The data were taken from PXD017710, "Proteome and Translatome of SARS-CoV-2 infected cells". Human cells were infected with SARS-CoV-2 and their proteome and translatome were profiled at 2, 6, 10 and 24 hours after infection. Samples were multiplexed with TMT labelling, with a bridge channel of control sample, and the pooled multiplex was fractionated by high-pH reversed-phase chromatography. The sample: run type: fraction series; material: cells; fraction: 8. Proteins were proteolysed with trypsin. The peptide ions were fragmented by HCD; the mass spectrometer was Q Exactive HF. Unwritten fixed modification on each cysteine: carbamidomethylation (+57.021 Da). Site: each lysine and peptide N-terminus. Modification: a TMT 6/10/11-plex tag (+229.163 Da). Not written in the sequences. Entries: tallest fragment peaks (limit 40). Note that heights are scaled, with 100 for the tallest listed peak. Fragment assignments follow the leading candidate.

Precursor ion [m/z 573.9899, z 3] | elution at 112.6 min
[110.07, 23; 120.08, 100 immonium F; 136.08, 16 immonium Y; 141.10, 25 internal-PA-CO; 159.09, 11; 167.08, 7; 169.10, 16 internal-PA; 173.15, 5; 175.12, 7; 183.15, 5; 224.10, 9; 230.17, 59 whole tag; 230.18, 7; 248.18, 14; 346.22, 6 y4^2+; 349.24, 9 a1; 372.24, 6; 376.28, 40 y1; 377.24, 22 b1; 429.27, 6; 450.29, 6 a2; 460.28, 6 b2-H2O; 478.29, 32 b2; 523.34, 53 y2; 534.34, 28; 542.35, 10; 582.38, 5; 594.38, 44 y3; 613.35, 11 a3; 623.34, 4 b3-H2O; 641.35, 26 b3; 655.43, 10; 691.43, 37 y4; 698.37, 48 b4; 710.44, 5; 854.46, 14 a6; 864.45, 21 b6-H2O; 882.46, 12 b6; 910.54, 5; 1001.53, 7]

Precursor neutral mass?
It is 1718.948 Da, since (m/z − 1.00728) × 3 gives that value.

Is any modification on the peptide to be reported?
No reportable modification.

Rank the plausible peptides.
FTYGPSFPAFK
Assignment confidence: firm, 99%

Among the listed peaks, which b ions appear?
b1, b2, b3, b4 and b6.

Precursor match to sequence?
Calculated m/z 573.9885 implies an error of +2.4 ppm.